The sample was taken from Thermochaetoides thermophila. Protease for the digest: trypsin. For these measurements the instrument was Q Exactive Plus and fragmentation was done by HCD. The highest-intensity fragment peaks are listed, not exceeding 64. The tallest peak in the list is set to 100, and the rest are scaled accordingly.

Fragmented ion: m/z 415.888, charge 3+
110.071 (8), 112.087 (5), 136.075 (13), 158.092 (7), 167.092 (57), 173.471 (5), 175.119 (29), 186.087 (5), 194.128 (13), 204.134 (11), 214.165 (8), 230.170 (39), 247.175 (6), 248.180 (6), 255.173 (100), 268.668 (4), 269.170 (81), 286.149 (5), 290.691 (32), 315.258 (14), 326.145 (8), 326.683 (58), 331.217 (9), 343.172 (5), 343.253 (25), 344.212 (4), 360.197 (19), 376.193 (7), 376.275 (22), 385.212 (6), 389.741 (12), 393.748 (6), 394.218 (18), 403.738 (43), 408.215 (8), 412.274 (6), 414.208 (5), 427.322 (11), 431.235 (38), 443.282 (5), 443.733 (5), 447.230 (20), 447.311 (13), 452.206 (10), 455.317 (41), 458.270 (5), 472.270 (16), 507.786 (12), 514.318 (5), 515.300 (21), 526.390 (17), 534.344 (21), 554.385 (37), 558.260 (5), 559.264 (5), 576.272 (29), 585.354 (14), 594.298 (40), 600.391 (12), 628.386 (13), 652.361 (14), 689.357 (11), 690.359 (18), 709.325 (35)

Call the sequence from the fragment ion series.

For the precursor at m/z 415.888 in charge state 3+, the neutral mass is 1244.642 Da.

The y-ion series, read from the C-terminus, with a start of 19.018 (water plus a proton):
y1 175.119: +156.101 = R
y3 360.197: +185.078 = tentatively A + N, or G + Q, order unknown
y4 431.235: +71.038 = A
y5 594.298: +163.063 = Y
y6 709.325: +115.027 = D
The last y ion falls 536.32 short of MH+, which corresponds to an unresolved gap

We read the b series from the N-terminus, starting from a proton (1.007):
b1 343.253: +342.246 = L/I with the terminal +229.16
b? 652.361: +309.108 = an unresolved gap

The complement of y 709.325 lies 194.08 from b 343.253: H(+57.02)

Sequence with mass gaps: (+229.16)-LH(+57.02)DYA(185.078 Da)R. Any L could be I.

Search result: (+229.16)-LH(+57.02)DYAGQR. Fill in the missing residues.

185.078: GQ, 185.080 by calculation
Calculated mass 1244.646 Da; observed 1244.642 Da.

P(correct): 90%
Ions assigned:
| m/z | ion |
|---|---|
| 269.170 | b2²⁺ |
| 326.683 | b3²⁺ |
| 594.298 | y5 |
| 230.170 | cleaved tag |
| 431.235 | y4 |
| 709.325 | y6 |
| 175.119 | y1 |
| 343.253 | b1 |
| 360.197 | y3 |
| 315.258 | a1 |
| 652.361 | b3 |
| 136.075 | immonium Y |
| 452.206 | y7²⁺ |
| 110.071 | immonium H |
| 408.215 | b4²⁺ |
| 158.092 | y1-NH3 |
| 343.172 | y3-NH3 |
| 112.087 | immonium R-NH3 |
| 443.733 | b5²⁺ |
| 286.149 | y2-NH3 |
| 414.208 | y4-NH3 |